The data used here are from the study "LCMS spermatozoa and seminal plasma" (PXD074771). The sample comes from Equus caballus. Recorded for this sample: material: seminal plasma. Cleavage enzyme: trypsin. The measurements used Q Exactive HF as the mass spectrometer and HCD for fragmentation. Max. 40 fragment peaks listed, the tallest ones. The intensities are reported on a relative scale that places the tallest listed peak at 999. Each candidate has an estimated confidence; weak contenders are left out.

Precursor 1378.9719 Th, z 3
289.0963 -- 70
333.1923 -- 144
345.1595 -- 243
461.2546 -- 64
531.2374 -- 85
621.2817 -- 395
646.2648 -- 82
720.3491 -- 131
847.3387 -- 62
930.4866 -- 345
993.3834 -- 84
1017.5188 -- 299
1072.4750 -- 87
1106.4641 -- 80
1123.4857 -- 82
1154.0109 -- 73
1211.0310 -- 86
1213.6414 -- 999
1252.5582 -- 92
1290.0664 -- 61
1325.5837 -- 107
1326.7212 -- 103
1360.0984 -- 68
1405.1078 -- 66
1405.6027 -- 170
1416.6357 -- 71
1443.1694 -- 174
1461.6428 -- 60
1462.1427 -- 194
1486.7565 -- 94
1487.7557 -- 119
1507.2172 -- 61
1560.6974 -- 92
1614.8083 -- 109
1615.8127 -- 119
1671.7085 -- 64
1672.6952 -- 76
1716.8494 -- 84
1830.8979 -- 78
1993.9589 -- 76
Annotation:
int. C(cam)Q 289.10
y2 333.19
b3 345.16
y3 461.25
b4 531.24
y4 621.28
b5 646.26
y5 720.35
b7 847.34
y7 930.49
b8-NH3 993.38
y8 1017.52
b9-NH3 1106.46
b9 1123.49
y10 1213.64
y11 1326.72
b23++ 1405.11
b23++ iso1 1405.60
b24++ 1461.64
b24++ iso1 1462.14
y12 1486.76
y12 iso1 1487.76
y14 1614.81
y14 iso1 1615.81
Likeliest peptide: AC(cam)LWDNSYLKPMEYSHFYNTGAC(cam)IPVSPLVC(cam)QWK (confidence 0.90)
Theoretical neutral mass: 4133.8937 Da
Error: +0.1 ppm
Explained intensity: 76%
Source protein: Metalloproteinase inhibitor 2 (A0A3Q2H3B8)